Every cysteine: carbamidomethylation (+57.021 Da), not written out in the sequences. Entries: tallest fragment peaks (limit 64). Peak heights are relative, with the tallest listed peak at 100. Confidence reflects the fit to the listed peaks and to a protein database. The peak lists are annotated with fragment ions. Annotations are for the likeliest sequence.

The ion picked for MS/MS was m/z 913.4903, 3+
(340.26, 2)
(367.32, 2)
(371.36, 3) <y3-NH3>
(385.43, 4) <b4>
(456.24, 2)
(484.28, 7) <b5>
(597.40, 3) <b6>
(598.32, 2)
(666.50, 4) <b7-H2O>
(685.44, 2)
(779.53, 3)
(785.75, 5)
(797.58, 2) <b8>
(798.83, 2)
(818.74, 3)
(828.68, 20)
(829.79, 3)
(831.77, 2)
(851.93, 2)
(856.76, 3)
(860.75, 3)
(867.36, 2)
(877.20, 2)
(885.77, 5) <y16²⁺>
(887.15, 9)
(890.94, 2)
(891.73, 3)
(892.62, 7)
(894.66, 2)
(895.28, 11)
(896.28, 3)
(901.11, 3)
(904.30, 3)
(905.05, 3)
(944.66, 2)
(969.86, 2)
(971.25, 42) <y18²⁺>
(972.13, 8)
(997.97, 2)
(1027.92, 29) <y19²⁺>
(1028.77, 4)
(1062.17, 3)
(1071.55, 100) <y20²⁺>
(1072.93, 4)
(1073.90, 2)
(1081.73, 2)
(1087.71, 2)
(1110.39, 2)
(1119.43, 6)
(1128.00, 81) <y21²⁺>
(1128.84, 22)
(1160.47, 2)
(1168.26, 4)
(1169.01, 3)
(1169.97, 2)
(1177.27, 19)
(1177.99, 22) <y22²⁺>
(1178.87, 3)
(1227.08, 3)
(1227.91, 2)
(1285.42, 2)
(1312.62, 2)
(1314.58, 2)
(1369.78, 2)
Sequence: IGDVVLSIDGISAQGMTHLEAQN(+0.98)KIK - 40%; or IGDVVLSIDGISAQGMTHLEAQ(+0.98)NKIK - 20%; or IGDVVLSIDGISAQGMTHLEAQNKIK as its M+1 isotope - 20%; or IGDVVLSIDGISAQ(+0.98)GMTHLEAQNKIK - 10%
Organism: Mus musculus; Observed mass: 2737.449 Da

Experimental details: Sample source (organism): Mus musculus. enzyme=trypsin. Acquisition: CID on LTQ Orbitrap Elite. MS2 resolution: low (0.5 m/z tolerance).